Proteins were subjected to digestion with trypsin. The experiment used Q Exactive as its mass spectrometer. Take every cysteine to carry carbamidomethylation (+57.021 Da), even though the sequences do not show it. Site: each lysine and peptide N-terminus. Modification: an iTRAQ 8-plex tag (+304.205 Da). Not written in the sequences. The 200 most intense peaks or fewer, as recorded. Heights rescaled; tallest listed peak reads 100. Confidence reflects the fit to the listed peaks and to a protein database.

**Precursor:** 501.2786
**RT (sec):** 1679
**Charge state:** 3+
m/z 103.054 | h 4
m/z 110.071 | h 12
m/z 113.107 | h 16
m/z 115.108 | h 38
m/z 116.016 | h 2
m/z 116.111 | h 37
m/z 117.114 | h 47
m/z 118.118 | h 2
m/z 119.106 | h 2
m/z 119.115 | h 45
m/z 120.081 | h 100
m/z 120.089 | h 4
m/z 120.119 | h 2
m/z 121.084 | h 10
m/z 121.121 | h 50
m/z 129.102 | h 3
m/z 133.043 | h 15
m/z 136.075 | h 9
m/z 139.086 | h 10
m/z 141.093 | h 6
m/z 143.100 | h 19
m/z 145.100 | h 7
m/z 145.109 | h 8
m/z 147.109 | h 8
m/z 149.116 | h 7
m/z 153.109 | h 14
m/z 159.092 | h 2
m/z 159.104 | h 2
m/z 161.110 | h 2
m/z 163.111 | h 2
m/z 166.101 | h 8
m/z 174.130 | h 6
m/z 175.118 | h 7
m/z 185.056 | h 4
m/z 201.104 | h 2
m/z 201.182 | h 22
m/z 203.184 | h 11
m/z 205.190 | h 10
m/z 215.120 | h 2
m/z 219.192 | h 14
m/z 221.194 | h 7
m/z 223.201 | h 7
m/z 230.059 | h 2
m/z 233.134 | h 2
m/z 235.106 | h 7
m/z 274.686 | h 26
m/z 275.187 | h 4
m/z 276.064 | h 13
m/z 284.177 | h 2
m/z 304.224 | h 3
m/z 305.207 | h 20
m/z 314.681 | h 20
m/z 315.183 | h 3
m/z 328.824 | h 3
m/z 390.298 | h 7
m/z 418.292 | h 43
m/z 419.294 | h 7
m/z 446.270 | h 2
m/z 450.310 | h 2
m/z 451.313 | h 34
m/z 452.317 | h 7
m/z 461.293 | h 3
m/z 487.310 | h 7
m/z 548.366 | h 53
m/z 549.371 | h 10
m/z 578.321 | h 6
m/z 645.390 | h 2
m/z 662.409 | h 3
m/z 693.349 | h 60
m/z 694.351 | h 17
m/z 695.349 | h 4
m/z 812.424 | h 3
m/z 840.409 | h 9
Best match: LCDFNPK
How sure: 98%
Molecular formula: C53[13C]14H108N16[15N]2O18S
Mass error: -5.3 ppm
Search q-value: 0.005
Observed mass: 1500.814 Da
Explained peaks:
| m/z | ion |
|---|---|
| 113.11 | reporter |
| 115.11 | reporter |
| 116.11 | reporter |
| 117.11 | reporter |
| 118.12 | reporter |
| 119.11 | reporter |
| 119.12 | reporter |
| 120.12 | reporter |
| 121.12 | reporter |
| 133.04 | immonium C(cam) |
| 274.69 | y2^2+ |
| 275.19 | y2^2+ isotope |
| 276.06 | internal-CD |
| 305.21 | cleaved tag |
| 390.30 | a1 |
| 418.29 | b1 |
| 419.29 | b1 isotope |
| 451.31 | y1 |
| 452.32 | y1 isotope |
| 548.37 | y2 |
| 549.37 | y2 isotope |
| 578.32 | b2 |
| 662.41 | y3 |
| 693.35 | b3 |
| 694.35 | b3 isotope |
| 695.35 | b3 2nd isotope |
| 812.42 | a4 |
| 840.41 | b4 |